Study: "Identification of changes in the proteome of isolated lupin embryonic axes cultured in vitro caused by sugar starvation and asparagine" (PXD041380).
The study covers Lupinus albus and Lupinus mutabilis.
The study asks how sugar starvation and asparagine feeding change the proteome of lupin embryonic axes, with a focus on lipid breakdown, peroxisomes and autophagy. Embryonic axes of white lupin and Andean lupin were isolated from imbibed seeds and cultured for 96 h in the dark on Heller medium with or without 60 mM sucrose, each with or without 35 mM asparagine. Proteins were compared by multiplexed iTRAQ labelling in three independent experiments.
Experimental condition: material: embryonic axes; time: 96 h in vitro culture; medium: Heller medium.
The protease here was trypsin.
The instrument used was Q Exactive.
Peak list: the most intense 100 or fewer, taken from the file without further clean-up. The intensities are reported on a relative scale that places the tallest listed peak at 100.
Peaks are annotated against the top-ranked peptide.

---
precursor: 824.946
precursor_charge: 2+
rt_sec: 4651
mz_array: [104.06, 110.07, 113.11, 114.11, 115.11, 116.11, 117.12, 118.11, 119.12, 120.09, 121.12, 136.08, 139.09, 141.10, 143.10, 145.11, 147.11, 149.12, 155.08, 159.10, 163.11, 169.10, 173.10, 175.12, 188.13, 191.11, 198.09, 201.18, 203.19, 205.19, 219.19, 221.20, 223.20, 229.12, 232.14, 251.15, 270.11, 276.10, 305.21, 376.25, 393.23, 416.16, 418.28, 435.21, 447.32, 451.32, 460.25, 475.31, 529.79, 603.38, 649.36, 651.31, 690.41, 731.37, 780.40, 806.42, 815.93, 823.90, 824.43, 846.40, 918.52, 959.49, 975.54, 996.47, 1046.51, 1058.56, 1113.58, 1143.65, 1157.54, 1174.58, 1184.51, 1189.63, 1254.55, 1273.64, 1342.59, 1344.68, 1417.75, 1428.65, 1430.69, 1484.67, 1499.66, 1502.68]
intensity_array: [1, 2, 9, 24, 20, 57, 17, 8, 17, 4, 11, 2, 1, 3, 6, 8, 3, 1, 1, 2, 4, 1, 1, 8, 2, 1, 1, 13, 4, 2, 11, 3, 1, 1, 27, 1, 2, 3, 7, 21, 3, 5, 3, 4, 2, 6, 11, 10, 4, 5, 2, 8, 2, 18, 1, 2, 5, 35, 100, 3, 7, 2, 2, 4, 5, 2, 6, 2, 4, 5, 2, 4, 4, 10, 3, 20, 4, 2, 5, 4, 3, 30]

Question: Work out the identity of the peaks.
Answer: 175.12: y1 +R; 232.14: y2 +G; 460.25: y4 +LN[Deamidated]; 731.37: y7 +GVD; 846.40: y8 +D; 959.49: y9 +L; 1046.51: y10 +S; 1174.58: y11 +Q; 1273.64: y12 +V; 376.25: b1 +[iTRAQ8plex]-A; 475.31: b2 +V; 603.38: b3 +Q; 690.41: b4 +S; 918.52: b6 +LD; 975.54: b7 +G; 1189.63: b9 +VD; 1417.75: b11 +LN[Deamidated]; 1157.54: y11-17; 447.32: a2; 815.93: prec-18^2+; 229.12: internal-LD; 305.21: tag ion; 113.11: reporter ion; 114.11: reporter ion; 115.11: reporter ion; 116.11: reporter ion; 117.12: reporter ion; 118.11: reporter ion; 119.12: reporter ion

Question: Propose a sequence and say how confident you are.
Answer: [iTRAQ8plex]-AVQSLDGVDLN[Deamidated]GR, 99%

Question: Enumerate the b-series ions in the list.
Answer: b1, b2, b3, b4, b6, b7, b9 and b11.

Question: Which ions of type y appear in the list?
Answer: y1, y2, y4, y7, y8, y9, y10, y11 and y12.

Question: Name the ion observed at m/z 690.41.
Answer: m/z 690.41 represents b4, namely the first 4 residues (AVQS), charge 1+.

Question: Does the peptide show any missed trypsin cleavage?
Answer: Missed cleavages: none.